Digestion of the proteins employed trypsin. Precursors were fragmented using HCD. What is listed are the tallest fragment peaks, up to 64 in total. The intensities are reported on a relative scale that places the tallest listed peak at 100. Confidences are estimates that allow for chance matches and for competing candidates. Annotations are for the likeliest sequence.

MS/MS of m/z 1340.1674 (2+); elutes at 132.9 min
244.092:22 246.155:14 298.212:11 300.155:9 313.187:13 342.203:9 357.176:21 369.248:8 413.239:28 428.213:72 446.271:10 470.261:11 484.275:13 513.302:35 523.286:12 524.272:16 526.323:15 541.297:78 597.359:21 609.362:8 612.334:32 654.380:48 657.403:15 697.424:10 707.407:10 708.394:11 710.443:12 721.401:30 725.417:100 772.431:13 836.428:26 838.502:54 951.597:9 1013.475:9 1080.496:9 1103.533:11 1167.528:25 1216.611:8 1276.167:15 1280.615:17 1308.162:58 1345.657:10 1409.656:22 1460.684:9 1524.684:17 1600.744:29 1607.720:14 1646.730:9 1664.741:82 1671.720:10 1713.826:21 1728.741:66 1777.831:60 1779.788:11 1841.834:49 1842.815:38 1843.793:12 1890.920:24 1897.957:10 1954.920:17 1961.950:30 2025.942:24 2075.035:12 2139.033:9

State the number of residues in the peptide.
Its length is 24 residues.

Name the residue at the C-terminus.
R, arginine.

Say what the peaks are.
ion	m/z
y2	246.155
y4	446.271
y6	721.401
y7	836.428
y9	1080.496
y10	1167.528
y11	1280.615
y12	1409.656
y13	1524.684
y14	1671.720
y15	1728.741
y16	1841.834
y17	1954.920
y18	2025.942
y18++	1013.475
y19	2139.033
b3	313.187
b4	428.213
b5	541.297
b6	654.380
b7	725.417
b8	838.502
y6-CH4SO	657.403
y7-CH4SO	772.431
y10-CH4SO	1103.533
y11-CH4SO	1216.611
y12-CH4SO	1345.657
y13-CH4SO	1460.684
y14-CH4SO	1607.720
y15-CH4SO	1664.741
y16-CH4SO	1777.831
y17-CH4SO	1890.920
y18-CH4SO	1961.950
y19-CH4SO	2075.035
b5-H2O	523.286
b5-NH3	524.272
b7-H2O	707.407
b7-NH3	708.394
a5	513.302
a7	697.424
p-CH4SO++	1308.162
internal QD	244.092
internal IIA	298.212
internal DII	342.203
internal LQD	357.176
internal DIIA	413.239
internal LQDI	470.261

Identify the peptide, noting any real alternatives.
ALQDIIAILGM[+15.9949]DELSEDDKM[+15.9949]TVAR (prob. 0.99)

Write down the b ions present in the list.
b3, b4, b5, b6, b7 and b8.

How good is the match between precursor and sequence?
The deviation from the calculated m/z of 1340.1644 is +2.2 ppm.

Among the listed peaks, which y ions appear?
y2, y4, y6, y7, y9, y10, y11, y12, y13, y14, y15, y16, y17, y18 and y19.

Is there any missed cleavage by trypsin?
Missed sites: 1, after K19.